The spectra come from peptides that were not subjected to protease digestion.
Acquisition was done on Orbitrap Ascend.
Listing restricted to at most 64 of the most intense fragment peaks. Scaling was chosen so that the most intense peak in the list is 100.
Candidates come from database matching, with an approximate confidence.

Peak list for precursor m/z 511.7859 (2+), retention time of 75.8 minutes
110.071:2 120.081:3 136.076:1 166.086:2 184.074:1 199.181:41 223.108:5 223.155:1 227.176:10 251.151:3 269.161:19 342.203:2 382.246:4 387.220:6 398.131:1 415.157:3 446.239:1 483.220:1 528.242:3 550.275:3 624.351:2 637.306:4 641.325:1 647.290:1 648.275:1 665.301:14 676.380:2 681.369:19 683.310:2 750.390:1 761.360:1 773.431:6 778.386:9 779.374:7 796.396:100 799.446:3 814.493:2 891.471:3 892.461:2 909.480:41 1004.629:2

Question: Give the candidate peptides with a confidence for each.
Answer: ILDGNQLHI (almost certain, 99%)

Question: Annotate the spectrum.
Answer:
269.161 → y2
382.246 → y3
624.351 → y5
681.369 → y6
796.396 → y7
909.480 → y8
227.176 → b2
342.203 → b3
641.325 → b6
891.471 → b8
446.239 → b8^2+
251.151 → y2-H2O
778.386 → y7-H2O
779.374 → y7-NH3
892.461 → y8-NH3
199.181 → a2
415.157 → int. DGNQ
110.071 → imm H